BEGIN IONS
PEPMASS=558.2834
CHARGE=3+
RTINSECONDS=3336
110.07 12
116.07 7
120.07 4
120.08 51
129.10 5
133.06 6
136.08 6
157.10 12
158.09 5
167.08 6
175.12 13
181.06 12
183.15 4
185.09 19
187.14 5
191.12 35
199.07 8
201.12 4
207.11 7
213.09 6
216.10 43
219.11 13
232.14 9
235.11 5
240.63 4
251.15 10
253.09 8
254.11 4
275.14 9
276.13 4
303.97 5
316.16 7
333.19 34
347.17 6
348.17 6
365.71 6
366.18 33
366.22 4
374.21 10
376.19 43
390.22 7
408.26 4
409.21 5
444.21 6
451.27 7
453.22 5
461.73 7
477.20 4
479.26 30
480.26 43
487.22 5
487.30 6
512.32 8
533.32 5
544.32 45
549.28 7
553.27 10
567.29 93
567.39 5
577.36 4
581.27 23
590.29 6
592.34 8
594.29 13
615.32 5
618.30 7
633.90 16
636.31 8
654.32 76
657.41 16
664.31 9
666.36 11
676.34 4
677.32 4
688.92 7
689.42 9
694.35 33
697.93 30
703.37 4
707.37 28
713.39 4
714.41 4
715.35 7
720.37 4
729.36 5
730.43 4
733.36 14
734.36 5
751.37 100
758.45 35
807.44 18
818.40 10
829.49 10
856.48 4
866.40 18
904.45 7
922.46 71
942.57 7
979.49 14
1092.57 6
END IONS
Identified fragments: 175.12: y1 +R, 232.14: y2 +G, 333.19: y3 +T, 480.26: y4 +F, 240.63: y4^2, 567.29: y5 +S, 654.32: y6 +S, 751.37: y7 +P, 376.19: y7^2, 866.40: y8 +D, 979.49: y9 +L, 1092.57: y10 +L, 615.32: y11^2 +H, 216.10: b2 +SQ, 444.21: b4 +LD, 581.27: b5 +H, 694.35: b6 +L, 807.44: b7 +L, 922.46: b8 +D, 461.73: b8^2, 158.09: y1-17, 316.16: y3-17, 549.28: y5-18, 275.14: y5-18^2, 636.31: y6-18, 733.36: y7-18, 734.36: y7-17, 720.37: y13-18^2, 199.07: b2-17, 676.34: b6-18, 677.32: b6-17, 904.45: b8-18, 453.22: b8-17^2, 553.27: a5, 666.36: a6, 157.10: internal PS-28, 167.08: internal PS-18, 185.09: internal PS, 207.11: internal SF-28, 213.09: internal DP, 235.11: internal SF, 251.15: internal HL, 253.09: internal DH, 366.18: internal LDH, 479.26: internal LDHL, 110.07: Imm-H, 120.08: Imm-F
Interpretation: SQLDHLLDPSSFTGR [0.99]
Mods: none
Chemical formula: C72H113N21O25
Calculated monoisotopic mass: 1671.8216 Da
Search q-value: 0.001
From protein: Adenylosuccinate lyase (ADSL, P30566)
Location: 438-452
Species: Homo sapiens
Measured neutral mass: 1671.828 Da
Cleavage: one end was not made by the enzyme
Order not fixed by the main ion series: S1-Q2, L3-D4

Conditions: The specimen is from Homo sapiens. The protease used was trypsin. Acquired on Q Exactive with HCD.